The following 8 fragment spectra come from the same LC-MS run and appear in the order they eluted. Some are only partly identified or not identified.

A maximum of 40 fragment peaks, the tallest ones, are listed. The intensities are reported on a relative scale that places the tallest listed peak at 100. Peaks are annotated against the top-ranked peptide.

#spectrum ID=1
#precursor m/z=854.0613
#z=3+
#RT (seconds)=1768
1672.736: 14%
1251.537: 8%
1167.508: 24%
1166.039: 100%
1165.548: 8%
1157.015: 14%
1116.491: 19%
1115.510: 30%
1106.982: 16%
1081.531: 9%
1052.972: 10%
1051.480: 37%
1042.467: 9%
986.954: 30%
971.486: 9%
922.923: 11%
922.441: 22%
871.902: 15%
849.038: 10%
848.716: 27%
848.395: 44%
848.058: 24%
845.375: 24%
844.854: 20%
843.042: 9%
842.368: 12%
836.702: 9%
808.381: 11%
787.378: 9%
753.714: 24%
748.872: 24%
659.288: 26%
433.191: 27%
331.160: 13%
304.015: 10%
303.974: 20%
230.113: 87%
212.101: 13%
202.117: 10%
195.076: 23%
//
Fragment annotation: 433.191 (y4); 659.288 (y6 +PE); 787.378 (y7 +K); 971.486 (y9 +LA); 871.902 (y15^2); 922.441 (y16^2 +T); 986.954 (y17^2 +E); 1051.480 (y18^2 +E); 1115.510 (y19^2 +Q); 1166.039 (y20^2 +T); 230.113 (b2 +TQ); 331.160 (b3 +T); 1042.467 (y18-H2O^2); 1106.982 (y19-NH3^2); 1157.015 (y20-H2O^2); 212.101 (b2-H2O); 202.117 (a2); 848.058 (precursor-H2O^3); 848.395 (precursor-NH3^3)
Sequence: TQTQEETQN[Deamidated]QERDLAKPEPTES
Reliability: tentative, 50%
Other possibilities: TQTQEETQ[Deamidated]NQERDLAKPEPTES [doubtful, 20%]; TQTQEETQNQ[Deamidated]ERDLAKPEPTES [doubtful, 20%]

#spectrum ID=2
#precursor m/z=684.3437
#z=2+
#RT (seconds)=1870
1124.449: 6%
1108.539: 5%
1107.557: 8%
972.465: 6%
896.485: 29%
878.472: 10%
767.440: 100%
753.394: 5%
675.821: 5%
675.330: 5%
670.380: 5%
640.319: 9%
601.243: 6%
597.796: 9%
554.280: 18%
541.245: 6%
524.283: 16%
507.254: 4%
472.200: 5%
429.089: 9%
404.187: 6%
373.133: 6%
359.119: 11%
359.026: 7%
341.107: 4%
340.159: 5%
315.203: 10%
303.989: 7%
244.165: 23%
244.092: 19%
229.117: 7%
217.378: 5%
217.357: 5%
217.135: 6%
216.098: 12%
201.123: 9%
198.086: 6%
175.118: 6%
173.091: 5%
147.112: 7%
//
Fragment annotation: 147.112 (y1 +K); 244.165 (y2 +P); 315.203 (y3 +A); 670.380 (y7); 767.440 (y8 +P); 896.485 (y9 +E); 229.117 (b2 +LD); 472.200 (b4 +N[Deamidated]Q); 601.243 (b5 +E); 878.472 (y9-H2O); 201.123 (a2); 675.330 (precursor-H2O^2); 675.821 (precursor-NH3^2); 216.098 (int N[Deamidated]Q-CO); 244.092 (int N[Deamidated]Q); 340.159 (int PGGQ); 359.119 (int DN[Deamidated]Q); 373.133 (int N[Deamidated]QE); 524.283 (int PGGQIA)
Sequence: LDN[Deamidated]QEPGGQIAPK
Reliability: leaning, 65%
Other possibilities: LDNQ[Deamidated]EPGGQIAPK [doubtful, 30%]

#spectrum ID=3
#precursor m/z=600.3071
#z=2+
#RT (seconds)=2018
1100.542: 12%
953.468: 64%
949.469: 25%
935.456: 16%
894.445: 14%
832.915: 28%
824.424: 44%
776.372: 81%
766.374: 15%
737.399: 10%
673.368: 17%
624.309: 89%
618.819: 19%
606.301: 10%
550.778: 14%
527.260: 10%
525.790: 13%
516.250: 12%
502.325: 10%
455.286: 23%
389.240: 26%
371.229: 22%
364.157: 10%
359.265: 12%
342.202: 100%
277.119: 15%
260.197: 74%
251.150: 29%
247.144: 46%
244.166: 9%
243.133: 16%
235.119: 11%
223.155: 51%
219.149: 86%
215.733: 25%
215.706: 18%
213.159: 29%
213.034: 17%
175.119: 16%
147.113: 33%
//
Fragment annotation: 147.113 (y1 +K); 527.260 (y4 +HEN); 624.309 (y5 +P); 737.399 (y6 +L); 824.424 (y7 +S); 953.468 (y8 +E); 1100.542 (y9 +F); 550.778 (y9^2); 247.144 (b2 +VF); 673.368 (b6); 606.301 (y5-H2O); 935.456 (y8-H2O); 219.149 (a2)
Sequence: VFESLPHENK
Reliability: confident, 99%

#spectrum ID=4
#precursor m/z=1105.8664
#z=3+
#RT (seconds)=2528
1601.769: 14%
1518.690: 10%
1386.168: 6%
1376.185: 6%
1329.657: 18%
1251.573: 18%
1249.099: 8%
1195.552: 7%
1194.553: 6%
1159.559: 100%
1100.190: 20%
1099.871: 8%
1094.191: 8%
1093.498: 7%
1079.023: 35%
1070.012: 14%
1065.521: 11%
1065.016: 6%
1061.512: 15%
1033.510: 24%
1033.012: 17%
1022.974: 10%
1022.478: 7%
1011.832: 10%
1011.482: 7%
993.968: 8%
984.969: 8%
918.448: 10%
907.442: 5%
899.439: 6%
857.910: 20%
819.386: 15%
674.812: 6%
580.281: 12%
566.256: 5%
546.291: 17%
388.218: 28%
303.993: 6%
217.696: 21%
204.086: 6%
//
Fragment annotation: 388.218 (y4); 546.291 (y6 +GT); 819.386 (y9 +GTD); 918.448 (y10 +V); 1159.559 (y13 +P[Oxidation]GA); 580.281 (y13^2); 1329.657 (y15 +GL); 1601.769 (y18 +GSQ); 899.439 (y20^2 +PV); 1033.012 (y23^2 +PP[Oxidation]G); 1061.512 (y24^2 +G); 566.256 (b6); 907.442 (b9 +GQR); 1093.498 (b11 +GE); 1194.553 (b12 +T); 1251.573 (b13 +G); 674.812 (b14^2 +P); 1518.690 (b16 +P[Oxidation]G); 857.910 (b18^2 +PV); 993.968 (b21^2 +GSQ); 1022.478 (b22^2 +G); 1079.023 (b23^2 +L); 1249.099 (b27^2); 984.969 (b21-H2O^2); 1070.012 (b23-H2O^2); 1099.871 (precursor-H2O^3); 1100.190 (precursor-NH3^3); 1022.974 (b22^2 iso1); 1033.510 (y23^2 iso1); 1195.552 (b12 iso1)
Sequence: GPEGPQGQRGETGPP[Oxidation]GPVGSQGLP[Oxidation]GAVGTDGTP[Oxidation]GAK
Reliability: tentative, 40%
Other possibilities: another sequence or form [tentative, 60%]

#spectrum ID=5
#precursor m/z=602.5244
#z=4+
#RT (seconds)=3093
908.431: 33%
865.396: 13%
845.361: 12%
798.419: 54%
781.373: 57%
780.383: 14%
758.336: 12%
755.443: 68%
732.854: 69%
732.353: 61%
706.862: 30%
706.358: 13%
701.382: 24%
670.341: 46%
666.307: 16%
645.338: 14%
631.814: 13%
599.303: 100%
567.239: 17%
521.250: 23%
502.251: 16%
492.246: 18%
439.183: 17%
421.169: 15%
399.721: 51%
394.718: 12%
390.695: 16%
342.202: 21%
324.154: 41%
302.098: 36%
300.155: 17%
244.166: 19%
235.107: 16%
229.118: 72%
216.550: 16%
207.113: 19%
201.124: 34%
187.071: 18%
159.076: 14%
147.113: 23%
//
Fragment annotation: 147.113 (y1 +K); 244.166 (y2 +P); 631.814 (y11^2); 781.373 (y14^2 +PSD); 521.250 (y14^3); 229.118 (b2 +EV); 758.336 (b6); 845.361 (b7 +S); 201.124 (a2)
Sequence: EVREDESPSDVRTEMEMAAPK at M+1
Reliability: leaning, 70%
Other possibilities: another sequence or form [doubtful, 30%]

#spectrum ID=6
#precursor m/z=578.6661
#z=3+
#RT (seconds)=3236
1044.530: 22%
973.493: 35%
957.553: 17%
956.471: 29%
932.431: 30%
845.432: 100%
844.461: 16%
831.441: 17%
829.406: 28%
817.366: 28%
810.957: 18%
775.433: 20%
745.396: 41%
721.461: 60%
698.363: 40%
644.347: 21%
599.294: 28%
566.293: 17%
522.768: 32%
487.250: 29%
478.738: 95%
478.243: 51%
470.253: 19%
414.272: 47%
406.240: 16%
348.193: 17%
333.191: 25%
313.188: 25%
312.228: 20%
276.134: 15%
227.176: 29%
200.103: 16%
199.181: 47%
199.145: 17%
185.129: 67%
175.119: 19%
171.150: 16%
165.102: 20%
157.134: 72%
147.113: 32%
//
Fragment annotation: 147.113 (y1 +K); 414.272 (y4 +PVA); 721.461 (y7 +PPI); 775.433 (y14^2); 810.957 (y15^2 +A); 185.129 (b2 +IA); 157.134 (a2)
Sequence: IAATLK[Carbamidomethyl]ENDPPIPVAK
Reliability: doubtful, 35%
Other possibilities: another sequence or form [leaning, 65%]

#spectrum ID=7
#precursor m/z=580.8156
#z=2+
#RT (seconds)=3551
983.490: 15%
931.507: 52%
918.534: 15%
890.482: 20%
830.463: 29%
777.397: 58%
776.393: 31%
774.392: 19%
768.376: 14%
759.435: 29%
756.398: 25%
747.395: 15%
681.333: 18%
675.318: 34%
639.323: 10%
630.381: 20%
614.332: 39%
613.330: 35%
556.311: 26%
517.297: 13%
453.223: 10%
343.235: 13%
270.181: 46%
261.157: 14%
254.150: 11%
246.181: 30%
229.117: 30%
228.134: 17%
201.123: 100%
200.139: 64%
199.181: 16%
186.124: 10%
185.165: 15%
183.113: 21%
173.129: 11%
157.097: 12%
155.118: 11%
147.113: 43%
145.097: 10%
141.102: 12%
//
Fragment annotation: 147.113 (y1 +K); 246.181 (y2 +V); 343.235 (y3 +P); 517.297 (y5 +SS); 630.381 (y6 +L); 830.463 (y8 +AE); 931.507 (y9 +T); 229.117 (b2 +DI); 201.123 (a2)
Sequence: DITAELSSPVK at M+1
Reliability: confident, 99%

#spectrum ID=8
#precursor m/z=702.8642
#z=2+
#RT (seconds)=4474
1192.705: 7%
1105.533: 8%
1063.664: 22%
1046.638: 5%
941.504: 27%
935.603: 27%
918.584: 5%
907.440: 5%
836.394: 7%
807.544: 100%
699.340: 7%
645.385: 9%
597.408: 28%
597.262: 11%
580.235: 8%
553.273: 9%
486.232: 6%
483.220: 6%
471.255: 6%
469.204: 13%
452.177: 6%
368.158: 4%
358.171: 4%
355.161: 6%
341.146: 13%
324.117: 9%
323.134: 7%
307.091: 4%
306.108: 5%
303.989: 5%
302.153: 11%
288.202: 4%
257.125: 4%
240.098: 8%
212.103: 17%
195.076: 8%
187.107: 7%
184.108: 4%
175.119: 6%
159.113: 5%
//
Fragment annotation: 836.394 (y7); 907.440 (y8 +A); 1105.533 (y10 +PT); 553.273 (y10^2); 187.107 (b2 +SV); 159.113 (a2)
Sequence: SVLPTAPDMAQFK
Reliability: leaning, 75%
Other possibilities: another sequence or form [doubtful, 25%]

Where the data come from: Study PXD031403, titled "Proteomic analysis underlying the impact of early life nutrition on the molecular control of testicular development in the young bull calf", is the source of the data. Derived from Bos taurus. Conditions of this sample: material: testes parenchyma. Proteins were proteolysed with trypsin. Spectra were acquired by HCD fragmentation; the instrument was Q Exactive.